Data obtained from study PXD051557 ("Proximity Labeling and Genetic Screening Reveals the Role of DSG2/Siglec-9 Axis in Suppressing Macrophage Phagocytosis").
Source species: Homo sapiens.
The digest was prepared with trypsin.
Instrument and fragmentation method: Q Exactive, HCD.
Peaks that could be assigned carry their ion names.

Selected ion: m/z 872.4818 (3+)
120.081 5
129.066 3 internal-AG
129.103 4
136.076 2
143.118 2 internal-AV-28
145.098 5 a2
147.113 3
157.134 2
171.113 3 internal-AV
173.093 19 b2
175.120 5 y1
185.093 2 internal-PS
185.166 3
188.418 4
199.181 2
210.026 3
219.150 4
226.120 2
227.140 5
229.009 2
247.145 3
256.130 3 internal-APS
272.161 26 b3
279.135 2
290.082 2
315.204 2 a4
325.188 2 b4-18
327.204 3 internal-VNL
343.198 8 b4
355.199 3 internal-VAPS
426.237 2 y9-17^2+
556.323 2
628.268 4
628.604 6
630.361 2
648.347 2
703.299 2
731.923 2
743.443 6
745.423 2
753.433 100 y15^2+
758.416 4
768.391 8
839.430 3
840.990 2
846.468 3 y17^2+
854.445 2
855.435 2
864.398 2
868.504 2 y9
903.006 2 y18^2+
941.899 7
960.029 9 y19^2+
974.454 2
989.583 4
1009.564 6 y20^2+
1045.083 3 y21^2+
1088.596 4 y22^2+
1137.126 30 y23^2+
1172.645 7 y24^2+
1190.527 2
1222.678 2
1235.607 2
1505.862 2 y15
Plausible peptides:
#1 TAVAPSAVNLADPR(me)TPTAPAVNLAGAR [35%]
#2 another sequence or form [65%]
Precursor neutral mass: 2614.424 Da